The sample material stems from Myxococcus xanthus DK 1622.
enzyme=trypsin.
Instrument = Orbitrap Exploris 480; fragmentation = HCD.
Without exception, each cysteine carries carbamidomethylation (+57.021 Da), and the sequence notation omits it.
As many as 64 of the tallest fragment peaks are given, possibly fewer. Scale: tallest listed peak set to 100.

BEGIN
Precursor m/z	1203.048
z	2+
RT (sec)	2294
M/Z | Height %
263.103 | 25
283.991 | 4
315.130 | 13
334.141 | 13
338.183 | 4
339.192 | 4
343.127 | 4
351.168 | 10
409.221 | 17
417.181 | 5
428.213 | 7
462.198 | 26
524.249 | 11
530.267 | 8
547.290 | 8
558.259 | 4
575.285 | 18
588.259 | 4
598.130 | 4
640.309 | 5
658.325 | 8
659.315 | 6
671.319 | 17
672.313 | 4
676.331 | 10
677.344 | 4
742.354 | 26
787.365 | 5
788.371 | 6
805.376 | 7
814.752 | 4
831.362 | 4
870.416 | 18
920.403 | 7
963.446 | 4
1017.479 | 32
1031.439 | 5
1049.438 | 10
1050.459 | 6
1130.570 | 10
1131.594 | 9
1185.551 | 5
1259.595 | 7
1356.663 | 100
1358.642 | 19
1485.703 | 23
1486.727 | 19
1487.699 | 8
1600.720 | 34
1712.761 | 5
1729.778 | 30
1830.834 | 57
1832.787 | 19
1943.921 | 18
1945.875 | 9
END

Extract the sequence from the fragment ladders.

Precursor neutral mass is 2404.081 Da (m/z 1203.048, charge state 2+).

Series: y; read from: C-terminus; start: water plus a proton (19.018):
y2 338.183: +319.165 = a gap, perhaps R + Y
y3 409.221: +71.038 = A
y4 524.249: +115.028 = D
y5 671.319: +147.070 = F
y6 742.354: +71.035 = A
y7 870.416: +128.062 = Q
y8 1017.479: +147.063 = F
y9 1130.570: +113.091 = L/I
y10 1259.595: +129.025 = E
y11 1356.663: +97.068 = P
y12 1485.703: +129.040 = E
y13 1600.720: +115.017 = D
y14 1729.778: +129.058 = E
y15 1830.834: +101.056 = T
y16 1943.921: +113.087 = L/I
Difference between MH+ and the last y ion: 461.17 = residues left unassigned

The b ions, taken from the N-terminus, build up from a proton (1.007):
b2 263.103: +262.096 = a gap, perhaps D + F, or M + M
b3 334.141: +71.038 = A
b4 462.198: +128.057 = Q
b5 575.285: +113.087 = L/I
b6 676.331: +101.046 = T
b7 805.376: +129.045 = E
b8 920.403: +115.027 = D
b9 1049.438: +129.035 = E

The steps fix <262.096>AQLTEDEPELFQAFDA<319.165>, where a mass stands for residues that they leave open. L is written for L/I.

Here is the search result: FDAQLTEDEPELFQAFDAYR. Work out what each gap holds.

The gap of 262.096 is FD, calculated 262.095.
The gap of 319.165 is YR, calculated 319.164.
Total: 2404.086 Da calculated, 2404.081 Da from the precursor.

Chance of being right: 99%
Fragment matches: 263.103 (b2+); 315.130 (int DAQ); 334.141 (b3+); 338.183 (y2+); 409.221 (y3+); 428.213 (int DAQL); 462.198 (b4+); 524.249 (y4+); 547.290 (a5+); 558.259 (b5-NH3+); 575.285 (b5+); 658.325 (b6-H2O+); 659.315 (b6-NH3+); 671.319 (y5+); 676.331 (b6+); 742.354 (y6+); 787.365 (b7-H2O+); 805.376 (b7+); 870.416 (y7+); 920.403 (b8+); 963.446 (y16-H2O++); 1017.479 (y8+); 1031.439 (b9-H2O+); 1049.438 (b9+); 1130.570 (y9+); 1259.595 (y10+); 1356.663 (y11+); 1485.703 (y12+); 1600.720 (y13+); 1712.761 (y14-NH3+); 1729.778 (y14+); 1830.834 (y15+); 1943.921 (y16+)